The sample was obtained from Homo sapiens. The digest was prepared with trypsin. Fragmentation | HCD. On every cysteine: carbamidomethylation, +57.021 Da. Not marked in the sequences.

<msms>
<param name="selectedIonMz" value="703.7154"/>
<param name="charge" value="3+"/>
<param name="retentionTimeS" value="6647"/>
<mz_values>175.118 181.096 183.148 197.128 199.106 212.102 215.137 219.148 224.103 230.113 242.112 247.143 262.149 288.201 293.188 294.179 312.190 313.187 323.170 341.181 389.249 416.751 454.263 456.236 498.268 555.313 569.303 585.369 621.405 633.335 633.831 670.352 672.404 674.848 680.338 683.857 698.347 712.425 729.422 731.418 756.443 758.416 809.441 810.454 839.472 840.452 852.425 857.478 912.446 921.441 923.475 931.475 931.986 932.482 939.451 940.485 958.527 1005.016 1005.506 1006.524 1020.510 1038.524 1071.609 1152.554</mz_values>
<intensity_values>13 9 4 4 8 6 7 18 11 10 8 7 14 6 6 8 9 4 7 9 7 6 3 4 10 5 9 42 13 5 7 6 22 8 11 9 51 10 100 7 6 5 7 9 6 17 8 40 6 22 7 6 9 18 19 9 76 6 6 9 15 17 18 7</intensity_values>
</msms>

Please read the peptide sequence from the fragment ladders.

The precursor has m/z 703.7154 and charge 3+, which gives a neutral mass of 2108.124 Da.

y ladder (C-terminus first), start = water + proton (19.018):
y1 175.118: +156.100 = R
y2 288.201: +113.083 = L/I
y3 389.249: +101.048 = T
y5 585.369: +196.120 = a gap (could be P + V, in either order)
y6 672.404: +87.035 = S
y7 729.422: +57.018 = G
y8 857.478: +128.056 = Q
y9 958.527: +101.049 = T
y10 1071.609: +113.082 = L/I
Step from the final y ion to the whole peptide (MH+): 1037.52 = a gap (residues unknown)

b-ion ladder, read starting at the N-terminus, from a single proton (1.007):
b2 199.106: +198.099 = a gap (could be P + T, in either order)
b3 312.190: +113.084 = L/I
b4 498.268: +186.078 = W
b5 569.303: +71.035 = A
b6 698.347: +129.044 = E
b8 852.425: +154.078 = a gap (could be G + P, in either order)
b9 939.451: +87.026 = S
b10 1038.524: +99.073 = V

Putting the steps together: (198.099 Da)LWAE(154.078 Da)SVLTQGS(196.120 Da)TLR. This is not a full sequence. I and L are not distinguished.

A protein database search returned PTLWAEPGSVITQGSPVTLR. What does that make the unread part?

198.099 Da is PT, whose residues add up to 198.100.
154.078 Da is PG, whose residues add up to 154.074.
196.120 Da is PV, whose residues add up to 196.121.
The whole peptide comes to 2108.127 Da, against 2108.124 measured.

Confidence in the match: secure, 99%
Annotation: 175.118 y1 | 288.201 y2 | 389.249 y3 | 585.369 y5 | 293.188 y5²⁺ | 672.404 y6 | 729.422 y7 | 857.478 y8 | 958.527 y9 | 1071.609 y10 | 199.106 b2 | 312.190 b3 | 498.268 b4 | 569.303 b5 | 698.347 b6 | 852.425 b8 | 939.451 b9 | 1038.524 b10 | 839.472 y8-H2O | 840.452 y8-NH3 | 181.096 b2-H2O | 294.179 b3-H2O | 680.338 b6-H2O | 921.441 b9-H2O | 1020.510 b10-H2O | 670.352 a6 | 197.128 internal-PV | 212.102 internal-TQ-H2O | 215.137 internal-TL | 224.103 internal-PGS-H2O | 230.113 internal-TQ | 242.112 internal-PGS | 341.181 internal-PGSV | 454.263 internal-PGSVI | 555.313 internal-PGSVIT